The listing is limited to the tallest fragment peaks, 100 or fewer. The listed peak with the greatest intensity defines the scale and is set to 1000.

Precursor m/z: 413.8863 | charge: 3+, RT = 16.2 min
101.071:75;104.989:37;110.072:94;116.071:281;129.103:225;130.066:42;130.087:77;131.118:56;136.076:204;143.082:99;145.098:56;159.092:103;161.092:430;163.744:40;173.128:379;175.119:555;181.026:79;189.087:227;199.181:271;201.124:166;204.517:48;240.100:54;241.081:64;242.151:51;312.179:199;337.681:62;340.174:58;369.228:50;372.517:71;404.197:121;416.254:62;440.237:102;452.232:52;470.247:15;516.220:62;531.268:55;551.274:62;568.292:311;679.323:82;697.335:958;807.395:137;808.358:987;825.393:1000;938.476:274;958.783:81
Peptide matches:
* TSIIQEQQHR	99%
Modifications: none; Intensity explained: 73%; Observed mass: 1238.637 Da; Order not fixed by the main ion series: T1-S2
Assigned peaks:
m/z 175.119: y(1) +R
m/z 312.179: y(2) +H
m/z 440.237: y(3) +Q
m/z 568.292: y(4) +Q
m/z 697.335: y(5) +E
m/z 825.393: y(6) +Q
m/z 938.476: y(7) +I
m/z 189.087: b(2) +TS
m/z 551.274: y(4)-NH3
m/z 679.323: y(5)-H2O
m/z 807.395: y(6)-H2O
m/z 808.358: y(6)-NH3
m/z 404.197: y(6)-H2O++
m/z 161.092: a(2)
m/z 173.128: int(SI-CO)
m/z 201.124: int(SI)
m/z 242.151: int(IQ)
m/z 101.071: immonium Q
m/z 110.072: immonium H

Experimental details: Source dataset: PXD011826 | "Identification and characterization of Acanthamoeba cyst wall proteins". This one is from Acanthamoeba castellanii str. Neff. Proteins were subjected to digestion with trypsin.